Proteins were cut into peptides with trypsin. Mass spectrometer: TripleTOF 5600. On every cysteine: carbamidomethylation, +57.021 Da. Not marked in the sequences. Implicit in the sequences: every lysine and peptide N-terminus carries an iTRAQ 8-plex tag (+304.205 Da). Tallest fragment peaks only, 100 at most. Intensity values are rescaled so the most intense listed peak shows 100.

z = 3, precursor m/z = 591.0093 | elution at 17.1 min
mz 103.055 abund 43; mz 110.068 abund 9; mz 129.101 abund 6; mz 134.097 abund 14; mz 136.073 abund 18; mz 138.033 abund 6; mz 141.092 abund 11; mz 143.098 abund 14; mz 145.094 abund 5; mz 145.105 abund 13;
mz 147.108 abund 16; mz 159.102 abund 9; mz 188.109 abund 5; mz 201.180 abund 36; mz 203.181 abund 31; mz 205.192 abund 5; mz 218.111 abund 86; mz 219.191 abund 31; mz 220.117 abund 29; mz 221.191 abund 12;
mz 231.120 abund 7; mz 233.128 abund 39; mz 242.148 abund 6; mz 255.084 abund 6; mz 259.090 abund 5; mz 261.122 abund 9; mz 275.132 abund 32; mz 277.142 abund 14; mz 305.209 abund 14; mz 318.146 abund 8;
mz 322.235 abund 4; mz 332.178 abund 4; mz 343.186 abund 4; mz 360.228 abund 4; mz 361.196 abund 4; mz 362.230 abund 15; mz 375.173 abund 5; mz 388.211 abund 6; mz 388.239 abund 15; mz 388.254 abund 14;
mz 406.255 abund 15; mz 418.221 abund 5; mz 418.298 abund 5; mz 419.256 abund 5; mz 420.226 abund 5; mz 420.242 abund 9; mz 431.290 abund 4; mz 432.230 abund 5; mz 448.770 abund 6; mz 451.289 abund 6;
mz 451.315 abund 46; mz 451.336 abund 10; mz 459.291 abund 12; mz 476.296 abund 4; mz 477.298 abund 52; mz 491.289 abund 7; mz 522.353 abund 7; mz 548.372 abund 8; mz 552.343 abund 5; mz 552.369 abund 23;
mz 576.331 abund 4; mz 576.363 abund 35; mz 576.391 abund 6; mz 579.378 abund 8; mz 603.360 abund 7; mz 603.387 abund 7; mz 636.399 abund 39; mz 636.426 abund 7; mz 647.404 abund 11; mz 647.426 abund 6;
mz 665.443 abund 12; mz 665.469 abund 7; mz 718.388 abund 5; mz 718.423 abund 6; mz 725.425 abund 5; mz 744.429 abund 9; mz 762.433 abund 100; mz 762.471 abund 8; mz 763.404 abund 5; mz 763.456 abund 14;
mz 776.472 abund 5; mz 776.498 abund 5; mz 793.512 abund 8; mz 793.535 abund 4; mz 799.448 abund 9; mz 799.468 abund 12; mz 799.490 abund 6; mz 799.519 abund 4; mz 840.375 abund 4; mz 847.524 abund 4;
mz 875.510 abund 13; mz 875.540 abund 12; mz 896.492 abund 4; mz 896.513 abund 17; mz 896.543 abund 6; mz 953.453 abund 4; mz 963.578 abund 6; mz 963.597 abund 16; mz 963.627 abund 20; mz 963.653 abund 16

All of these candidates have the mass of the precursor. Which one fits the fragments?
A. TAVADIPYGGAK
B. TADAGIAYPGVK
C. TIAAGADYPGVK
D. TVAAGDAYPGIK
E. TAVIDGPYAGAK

A; TAVADIPYGGAK.

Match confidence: confident, 99%
Fragment annotation: 136.073 immonium Y | 318.146 internal-PYG | 406.255 b1 | 448.770 y6 2+ | 451.315 y1 | 459.291 b2-H2O | 477.298 b2 | 522.353 y2 | 548.372 a3 | 576.363 b3 | 579.378 y3 | 636.399 y4 | 647.404 b4 | 744.429 b5-H2O | 762.433 b5 | 799.468 y5 | 847.524 a6 | 875.510 b6 | 896.513 y6